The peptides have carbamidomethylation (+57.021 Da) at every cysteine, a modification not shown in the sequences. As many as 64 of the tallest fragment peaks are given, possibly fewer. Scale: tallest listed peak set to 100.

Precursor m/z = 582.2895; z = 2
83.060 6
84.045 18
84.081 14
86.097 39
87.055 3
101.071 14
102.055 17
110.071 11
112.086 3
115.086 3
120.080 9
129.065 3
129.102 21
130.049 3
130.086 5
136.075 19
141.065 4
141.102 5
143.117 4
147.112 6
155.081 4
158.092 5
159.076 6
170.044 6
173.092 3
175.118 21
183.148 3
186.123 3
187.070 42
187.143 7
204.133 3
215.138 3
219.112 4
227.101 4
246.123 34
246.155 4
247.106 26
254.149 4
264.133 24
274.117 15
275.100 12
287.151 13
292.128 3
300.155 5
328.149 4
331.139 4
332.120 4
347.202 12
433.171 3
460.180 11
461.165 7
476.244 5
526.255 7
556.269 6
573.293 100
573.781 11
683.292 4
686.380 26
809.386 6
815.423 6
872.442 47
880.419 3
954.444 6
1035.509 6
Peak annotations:
E-H2O immonium	84.045
L/I immonium	86.097
a1	101.071
E immonium	102.055
R-NH3 immonium	112.086
Y immonium	136.075
internal TA-H2O	155.081
y1-NH3	158.092
internal GE-CO	159.076
internal TA	173.092
y1	175.118
internal GE	187.070
internal PE	227.101
y2	246.155
a2	264.133
b2-H2O	274.117
b2-NH3	275.100
y5++	287.151
b2	292.128
internal GEL	300.155
internal PET	328.149
b3-H2O	331.139
b3-NH3	332.120
y3	347.202
b4-H2O	460.180
b4-NH3	461.165
y4	476.244
y5-NH3	556.269
y5	573.293
y6	686.380
y7	815.423
y8	872.442
y9	1035.509
Top candidate: QYGELPETAR [99%]
Monoisotopic mass: 1162.5619 Da; Precursor mass error: +2.2 ppm; Share of listed intensity explained: 69%; Species: Phaeodactylum tricornutum; Order not fixed by the main ion series: none

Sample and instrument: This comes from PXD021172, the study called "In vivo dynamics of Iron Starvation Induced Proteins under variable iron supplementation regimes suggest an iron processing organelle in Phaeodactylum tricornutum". The sample was prepared from Phaeodactylum tricornutum. Conditions of this sample: material: cells. Digestion enzyme: trypsin. Which instrument? Q Exactive Plus.